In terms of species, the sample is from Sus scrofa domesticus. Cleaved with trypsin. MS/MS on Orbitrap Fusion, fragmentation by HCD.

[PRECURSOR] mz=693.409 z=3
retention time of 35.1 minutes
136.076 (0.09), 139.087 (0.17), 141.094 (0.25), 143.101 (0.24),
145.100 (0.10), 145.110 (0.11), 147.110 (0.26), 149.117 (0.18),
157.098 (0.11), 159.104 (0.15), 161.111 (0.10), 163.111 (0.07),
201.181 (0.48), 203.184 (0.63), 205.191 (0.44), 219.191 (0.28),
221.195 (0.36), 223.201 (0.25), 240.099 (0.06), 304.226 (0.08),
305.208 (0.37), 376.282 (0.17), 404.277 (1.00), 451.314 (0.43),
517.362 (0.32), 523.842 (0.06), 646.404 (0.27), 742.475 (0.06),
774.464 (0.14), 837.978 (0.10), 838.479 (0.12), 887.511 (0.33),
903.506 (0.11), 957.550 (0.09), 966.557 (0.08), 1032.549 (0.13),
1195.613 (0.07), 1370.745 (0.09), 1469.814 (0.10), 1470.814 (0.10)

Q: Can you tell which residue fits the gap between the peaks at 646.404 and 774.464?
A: The gap is 128.060, which matches glutamine (Q), residue mass 128.059.

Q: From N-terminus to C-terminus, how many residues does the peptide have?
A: 9 amino acid residues.

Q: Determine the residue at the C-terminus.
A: Lysine, symbol K.

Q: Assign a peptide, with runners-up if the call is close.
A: [+304.2054]-VLEQEEYK[+304.2054]K[+304.2054]
Estimated confidence: 99%

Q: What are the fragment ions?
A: imm. Y 136.076; a1 376.282; b1 404.277; y1 451.314; b2 517.362; y3++ 523.842; b3 646.404; b4 774.464; y8++ 837.978; y8++ isotope 838.479; b5 903.506; b6 1032.549; b7 1195.613

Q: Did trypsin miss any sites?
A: Yes, 1; the enzyme did not cut after K8.